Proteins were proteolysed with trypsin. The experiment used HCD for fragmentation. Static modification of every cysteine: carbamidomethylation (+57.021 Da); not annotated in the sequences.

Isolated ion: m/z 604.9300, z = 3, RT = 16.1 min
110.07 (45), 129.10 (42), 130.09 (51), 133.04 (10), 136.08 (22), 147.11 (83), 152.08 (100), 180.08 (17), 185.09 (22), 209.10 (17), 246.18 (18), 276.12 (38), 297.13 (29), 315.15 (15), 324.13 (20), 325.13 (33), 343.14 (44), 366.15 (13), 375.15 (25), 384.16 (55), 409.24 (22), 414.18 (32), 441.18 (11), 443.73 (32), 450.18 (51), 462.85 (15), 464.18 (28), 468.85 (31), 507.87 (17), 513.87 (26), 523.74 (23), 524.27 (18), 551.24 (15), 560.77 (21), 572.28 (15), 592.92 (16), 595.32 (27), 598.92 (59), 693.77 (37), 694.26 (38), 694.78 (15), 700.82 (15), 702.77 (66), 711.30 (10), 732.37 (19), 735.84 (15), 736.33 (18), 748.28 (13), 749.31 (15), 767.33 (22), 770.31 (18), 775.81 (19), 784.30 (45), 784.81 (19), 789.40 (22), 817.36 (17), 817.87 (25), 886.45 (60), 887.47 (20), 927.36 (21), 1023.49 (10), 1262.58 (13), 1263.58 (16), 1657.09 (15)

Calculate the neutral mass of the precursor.
Computed: 1811.768 Da. Method: (m/z − 1.00728) × 3.

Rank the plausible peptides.
(ac)-HYAHTDCPGHADYVK, 0.99

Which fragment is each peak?
y1 +K 147.11
y2 +V 246.18
y3 +Y 409.24
y4 +D 524.27
y5 +A 595.32
y6 +H 732.37
y7 +G 789.40
y8 +P 886.45
y8²⁺ 443.73
y9²⁺ +C 523.74
y13²⁺ 735.84
y14²⁺ +Y 817.36
b1 +(ac)-H 180.08
b2 +Y 343.14
b3 +A 414.18
b4 +H 551.24
b4²⁺ 276.12
b6²⁺ +TD 384.16
b7 +C 927.36
b7²⁺ 464.18
b12²⁺ 702.77
b13²⁺ +Y 784.30
y1-H2O 129.10
y1-NH3 130.09
b2-H2O 325.13
b6-H2O 749.31
b6-H2O²⁺ 375.15
b12-H2O²⁺ 693.77
a1 152.08
a2 315.15
p-H2O³⁺ 598.92
internal-HAD 324.13
Imm-H 110.07
Imm-C(cam) 133.04
Imm-Y 136.08
b12-H2O²⁺ 13C 694.26
y13²⁺ 13C 736.33

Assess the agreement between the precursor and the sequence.
The m/z calculates to 604.9301, so the error is -0.2 ppm.

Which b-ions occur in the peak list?
b1, b2, b3, b4, b6, b7, b12 and b13.

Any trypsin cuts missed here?
It has none.